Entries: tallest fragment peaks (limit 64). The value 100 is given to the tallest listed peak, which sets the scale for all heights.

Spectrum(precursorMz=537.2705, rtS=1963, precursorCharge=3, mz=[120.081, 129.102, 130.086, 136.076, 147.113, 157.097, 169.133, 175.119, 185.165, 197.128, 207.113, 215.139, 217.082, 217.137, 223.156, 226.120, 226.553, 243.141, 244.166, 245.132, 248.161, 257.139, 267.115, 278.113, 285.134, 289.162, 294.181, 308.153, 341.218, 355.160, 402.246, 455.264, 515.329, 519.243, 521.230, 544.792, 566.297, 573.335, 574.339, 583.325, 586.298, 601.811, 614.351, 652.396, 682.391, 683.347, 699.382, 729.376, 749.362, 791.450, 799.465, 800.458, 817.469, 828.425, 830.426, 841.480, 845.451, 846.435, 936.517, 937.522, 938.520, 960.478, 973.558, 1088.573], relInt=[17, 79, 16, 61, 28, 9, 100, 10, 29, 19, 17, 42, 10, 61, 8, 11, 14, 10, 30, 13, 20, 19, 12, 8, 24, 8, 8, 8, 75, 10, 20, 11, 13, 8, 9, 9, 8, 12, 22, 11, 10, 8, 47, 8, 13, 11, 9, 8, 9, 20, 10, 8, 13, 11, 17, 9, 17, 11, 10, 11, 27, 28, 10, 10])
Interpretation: LMYNKDYVQNPPK 99%
Mods: none
Formula: C73H112N18O21S
Precursor mass error: -4.6 ppm
Explained intensity: 41%
Bond coverage: 11 of 12
Source protein: Maltose-binding periplasmic protein (Ferpe_0984, H9UC51)
Position in protein: 131-143
Cleavage: one end was not made by the enzyme
Fragment assignments: 129.102 -> y1-H2O; 130.086 -> y1-NH3; 136.076 -> imm Y; 147.113 -> y1; 217.137 -> a2; 244.166 -> y2; 245.132 -> b2; 341.218 -> y3; 455.264 -> y4; 544.792 -> y9++; 566.297 -> y5-NH3; 583.325 -> y5; 601.811 -> y10++; 682.391 -> y6; 683.347 -> y11++; 828.425 -> y7-NH3; 845.451 -> y7; 960.478 -> y8; 1088.573 -> y9

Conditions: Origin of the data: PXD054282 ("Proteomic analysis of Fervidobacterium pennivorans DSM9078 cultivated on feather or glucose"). Species sampled: Fervidobacterium pennivorans DSM 9078. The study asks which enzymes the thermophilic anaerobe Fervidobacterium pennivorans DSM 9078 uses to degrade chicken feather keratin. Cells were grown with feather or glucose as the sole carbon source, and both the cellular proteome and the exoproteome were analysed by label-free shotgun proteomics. Sample conditions: strain: DSM 9078; genome: CP003260. Digestion of the proteins employed trypsin. The data come from Orbitrap Exploris 480.